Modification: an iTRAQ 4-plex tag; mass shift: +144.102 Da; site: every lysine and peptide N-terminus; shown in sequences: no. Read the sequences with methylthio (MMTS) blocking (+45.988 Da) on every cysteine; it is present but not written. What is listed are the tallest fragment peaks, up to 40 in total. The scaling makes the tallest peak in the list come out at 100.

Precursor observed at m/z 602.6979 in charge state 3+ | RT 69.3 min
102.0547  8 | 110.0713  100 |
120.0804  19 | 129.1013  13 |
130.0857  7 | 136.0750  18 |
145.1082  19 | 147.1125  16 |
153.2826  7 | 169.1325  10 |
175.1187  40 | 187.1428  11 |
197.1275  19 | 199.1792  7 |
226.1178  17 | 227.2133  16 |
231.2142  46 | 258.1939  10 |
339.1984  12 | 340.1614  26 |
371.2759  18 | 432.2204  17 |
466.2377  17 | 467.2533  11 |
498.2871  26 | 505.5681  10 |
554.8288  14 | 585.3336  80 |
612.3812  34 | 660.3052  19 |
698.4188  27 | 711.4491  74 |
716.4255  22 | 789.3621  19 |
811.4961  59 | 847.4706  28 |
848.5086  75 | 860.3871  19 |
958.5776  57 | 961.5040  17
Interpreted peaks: 175.1187 y1 +R, 585.3336 y5, 698.4188 y6 +L, 811.4961 y7 +L, 958.5776 y8 +F, 258.1939 b1 +I, 371.2759 b2 +L, 612.3812 b5 +PSG, 711.4491 b6 +V, 848.5086 b7 +H, 498.2871 b8^2 +F, 554.8288 b9^2 +L, 169.1325 internal-PV-CO, 197.1275 internal-PV, 110.0713 imm(H), 120.0804 imm(F), 145.1082 tag ion
What it could be:
#1 ILPSGVHFLLPVVDR - 0.99
Mods: only the fixed ones; Theoretical neutral mass: 1805.0685 Da; Precursor error: +1.9 ppm; Explained intensity: 64%; Cleavages seen: 9 of 14; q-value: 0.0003; Observed mass: 1805.072 Da; Stretches of unproven order: P3-G5, P11-D14

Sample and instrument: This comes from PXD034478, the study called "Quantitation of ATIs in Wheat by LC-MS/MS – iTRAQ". Organisms in this study: Triticum aestivum and Triticum turgidum subsp. durum. Conditions of this sample: material: wholemeal flour (grain); extract: total extractable protein (50% 1-propanol, Tris-HCl, DTT), tryptic peptides; itraq mix: control cultivar (114, 116) and ATI-silenced line (115, 117). Digested with trypsin. Instrument used: Q Exactive HF.